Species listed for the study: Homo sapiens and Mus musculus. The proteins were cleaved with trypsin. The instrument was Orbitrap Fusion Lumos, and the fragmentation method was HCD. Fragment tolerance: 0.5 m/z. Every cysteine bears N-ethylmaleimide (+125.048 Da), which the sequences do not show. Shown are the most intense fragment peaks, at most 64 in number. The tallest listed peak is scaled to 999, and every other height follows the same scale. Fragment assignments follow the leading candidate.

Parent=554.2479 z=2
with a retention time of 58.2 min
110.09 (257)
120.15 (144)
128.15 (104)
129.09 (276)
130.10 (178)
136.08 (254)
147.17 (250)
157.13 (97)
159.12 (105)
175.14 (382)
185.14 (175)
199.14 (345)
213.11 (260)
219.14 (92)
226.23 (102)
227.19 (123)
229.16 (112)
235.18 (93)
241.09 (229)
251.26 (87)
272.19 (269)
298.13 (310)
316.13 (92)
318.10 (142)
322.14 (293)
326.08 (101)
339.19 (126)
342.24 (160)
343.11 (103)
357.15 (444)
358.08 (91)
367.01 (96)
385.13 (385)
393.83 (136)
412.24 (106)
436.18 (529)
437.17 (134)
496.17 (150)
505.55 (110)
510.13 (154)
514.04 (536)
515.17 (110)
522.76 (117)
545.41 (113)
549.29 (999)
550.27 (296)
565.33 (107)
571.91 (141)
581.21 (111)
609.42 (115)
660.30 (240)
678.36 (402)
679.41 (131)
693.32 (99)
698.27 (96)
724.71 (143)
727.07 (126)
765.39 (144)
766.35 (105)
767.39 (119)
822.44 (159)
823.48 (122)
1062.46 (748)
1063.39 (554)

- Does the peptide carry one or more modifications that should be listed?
  No reportable modification.

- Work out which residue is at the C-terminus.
  Residue: arginine (R).

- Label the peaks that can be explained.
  {"y4": 549.29, "y3": 436.18, "y5": 678.36, "y1": 175.14, "y4 iso1": 550.27, "y2": 322.14, "y5-H2O": 660.30, "y7": 822.44, "immonium F": 120.15, "y6": 765.39, "y3 iso1": 437.17, "y5 iso1": 679.41, "p-H2O++": 545.41, "b3": 343.11, "y1-H2O": 157.13}

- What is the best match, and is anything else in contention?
  CGGSELNFR 99%

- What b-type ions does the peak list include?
  b3.

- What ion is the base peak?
  The ion y4 gives the peak at m/z 549.29; it corresponds to the last 4 residues (LNFR), charge 1+.